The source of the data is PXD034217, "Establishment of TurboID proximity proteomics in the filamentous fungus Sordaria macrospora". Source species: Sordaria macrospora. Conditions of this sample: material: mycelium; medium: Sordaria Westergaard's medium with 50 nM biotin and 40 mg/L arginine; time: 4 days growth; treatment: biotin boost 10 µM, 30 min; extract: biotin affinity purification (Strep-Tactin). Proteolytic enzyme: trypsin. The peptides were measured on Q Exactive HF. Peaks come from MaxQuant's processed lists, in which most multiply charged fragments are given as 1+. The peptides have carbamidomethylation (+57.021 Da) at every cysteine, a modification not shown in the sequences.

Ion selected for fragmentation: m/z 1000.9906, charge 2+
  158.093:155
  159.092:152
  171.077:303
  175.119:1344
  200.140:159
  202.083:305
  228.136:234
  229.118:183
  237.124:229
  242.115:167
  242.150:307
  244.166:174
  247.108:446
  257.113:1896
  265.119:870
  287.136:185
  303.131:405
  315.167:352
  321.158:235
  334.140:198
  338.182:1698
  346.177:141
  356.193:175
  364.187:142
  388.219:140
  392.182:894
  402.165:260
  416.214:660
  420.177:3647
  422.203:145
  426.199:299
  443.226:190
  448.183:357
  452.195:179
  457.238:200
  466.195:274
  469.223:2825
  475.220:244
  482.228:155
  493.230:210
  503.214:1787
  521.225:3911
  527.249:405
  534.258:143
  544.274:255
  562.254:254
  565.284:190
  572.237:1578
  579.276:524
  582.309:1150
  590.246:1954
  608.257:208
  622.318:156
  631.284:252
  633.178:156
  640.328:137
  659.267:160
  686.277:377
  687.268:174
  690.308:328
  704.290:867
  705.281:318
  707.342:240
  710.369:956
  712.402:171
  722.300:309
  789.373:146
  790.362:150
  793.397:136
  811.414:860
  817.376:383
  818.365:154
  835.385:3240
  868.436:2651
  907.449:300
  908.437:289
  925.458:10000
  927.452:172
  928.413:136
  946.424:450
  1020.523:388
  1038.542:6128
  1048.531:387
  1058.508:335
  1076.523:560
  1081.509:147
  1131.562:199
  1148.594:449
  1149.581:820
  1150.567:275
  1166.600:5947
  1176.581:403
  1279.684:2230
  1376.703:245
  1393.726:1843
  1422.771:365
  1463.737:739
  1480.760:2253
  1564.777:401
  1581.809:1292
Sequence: (+27.99)-EVYTSNLQLGGTQIMYR (very likely, 90%)
Formula: C87H137N23O29S
Precursor error: -0.3 ppm
Cleavages seen: 15 of 16
Organism: Sordaria macrospora
Peak identities: y8 = 925.458, y9 = 1038.542, y10 = 1166.600, b4 = 521.225, b3 = 420.177, b7 = 835.385, y3 = 469.223, y7 = 868.436, y13 = 1480.760, y11 = 1279.684, b5-H2O = 590.246, b2 = 257.113, y12 = 1393.726, b4-H2O = 503.214, y2 = 338.182, y1 = 175.119, y14 = 1581.809, y4 = 582.309, y5 = 710.369, a3 = 392.182, YT internal = 265.119, b6-H2O = 704.290, y6 = 811.414, y10-NH3 = 1149.581, y13-NH3 = 1463.737, TSNL internal = 416.214, b9 = 1076.523, b8-NH3 = 946.424, y10-H2O = 1148.594, YT-H2O internal = 247.108, TSN internal = 303.131, y14-NH3 = 1564.777, y9-H2O = 1020.523, a9 = 1048.531, b7-H2O = 817.376, SNL internal = 315.167, b9-H2O = 1058.508, b6 = 722.300, LQ internal = 242.150, SN internal = 202.083, y8-H2O = 907.449, y8-NH3 = 908.437, YTSN internal = 466.195, b3-H2O = 402.165, y12-NH3 = 1376.703, y2-NH3 = 321.158, NL internal = 228.136, YT-CO internal = 237.124, a4 = 493.230, b5 = 608.257, SNLQ internal = 443.226, y4-NH3 = 565.284, GTQ internal = 287.136, a2 = 229.118, y3-NH3 = 452.195, NLQ internal = 356.193, NL-CO internal = 200.140, y1-NH3 = 158.093, b7-NH3 = 818.365, VYT internal = 364.187, VYT-H2O internal = 346.177, y6-H2O = 793.397